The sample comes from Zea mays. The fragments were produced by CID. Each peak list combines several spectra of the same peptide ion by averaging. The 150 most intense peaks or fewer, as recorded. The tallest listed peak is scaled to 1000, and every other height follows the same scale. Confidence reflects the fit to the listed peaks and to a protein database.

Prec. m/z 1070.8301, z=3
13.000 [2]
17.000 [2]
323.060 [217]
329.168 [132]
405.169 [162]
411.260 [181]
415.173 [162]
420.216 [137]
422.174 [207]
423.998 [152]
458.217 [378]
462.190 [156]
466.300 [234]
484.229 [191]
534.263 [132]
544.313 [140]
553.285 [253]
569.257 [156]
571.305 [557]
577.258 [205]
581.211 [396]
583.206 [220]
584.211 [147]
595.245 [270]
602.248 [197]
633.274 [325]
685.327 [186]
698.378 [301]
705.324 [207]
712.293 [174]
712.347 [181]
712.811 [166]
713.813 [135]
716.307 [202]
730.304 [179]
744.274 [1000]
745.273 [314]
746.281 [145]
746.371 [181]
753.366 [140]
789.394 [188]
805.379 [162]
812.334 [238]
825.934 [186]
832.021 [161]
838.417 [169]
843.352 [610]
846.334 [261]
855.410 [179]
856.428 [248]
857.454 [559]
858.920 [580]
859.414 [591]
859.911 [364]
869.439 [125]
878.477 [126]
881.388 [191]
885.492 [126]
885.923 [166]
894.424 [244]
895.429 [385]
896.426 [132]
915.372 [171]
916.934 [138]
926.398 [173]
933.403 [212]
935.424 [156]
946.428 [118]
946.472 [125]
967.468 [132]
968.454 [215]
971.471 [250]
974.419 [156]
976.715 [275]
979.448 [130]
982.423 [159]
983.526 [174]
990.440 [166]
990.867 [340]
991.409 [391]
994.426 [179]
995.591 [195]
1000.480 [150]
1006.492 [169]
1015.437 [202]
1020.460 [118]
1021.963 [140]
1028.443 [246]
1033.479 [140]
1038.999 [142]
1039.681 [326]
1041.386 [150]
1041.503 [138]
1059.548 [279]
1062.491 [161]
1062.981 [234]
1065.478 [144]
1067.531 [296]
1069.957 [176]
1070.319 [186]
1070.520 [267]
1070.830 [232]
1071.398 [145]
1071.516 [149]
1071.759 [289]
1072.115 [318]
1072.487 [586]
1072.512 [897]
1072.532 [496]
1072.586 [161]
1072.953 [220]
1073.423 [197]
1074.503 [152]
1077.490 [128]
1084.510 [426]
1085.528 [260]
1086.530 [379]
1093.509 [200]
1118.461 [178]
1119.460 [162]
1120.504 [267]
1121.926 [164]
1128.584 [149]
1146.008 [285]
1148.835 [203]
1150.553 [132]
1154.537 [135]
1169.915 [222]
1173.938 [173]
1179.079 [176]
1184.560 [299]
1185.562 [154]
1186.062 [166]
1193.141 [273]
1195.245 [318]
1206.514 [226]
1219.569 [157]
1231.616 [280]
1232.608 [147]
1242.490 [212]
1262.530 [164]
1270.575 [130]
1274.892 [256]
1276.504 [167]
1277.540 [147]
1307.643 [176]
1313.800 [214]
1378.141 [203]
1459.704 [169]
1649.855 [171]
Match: SAGLEIGDIDLFELNEAFASQFVYC(cam)C(cam)NK
ID confidence: almost certain
Not ruled out: none
Formula: C142H212N34O47S2
Monoisotopic mass: 3209.4686 Da
Matched intensity: 23%
Annotated peaks:
y4: 581.211
y5: 744.274
y6: 843.352
y6²⁺: 422.174
y7: 990.440
y8: 1118.461
y10: 1276.504
y11²⁺: 712.293
y13²⁺: 812.334
y18²⁺: 1120.504
b4: 329.168
b5: 458.217
b6: 571.305
b9: 856.428
b10: 971.471
b11: 1084.510
b12: 1231.616
y15-H2O²⁺: 916.934
b6-H2O: 553.285
b9-H2O: 838.417
parent³⁺: 1070.830
int. EIGD: 415.173
int. NEAF: 462.190
y5 13C: 745.273
y5 13C2: 746.281
b11 13C: 1085.528
y8 13C: 1119.460
b12 13C: 1232.608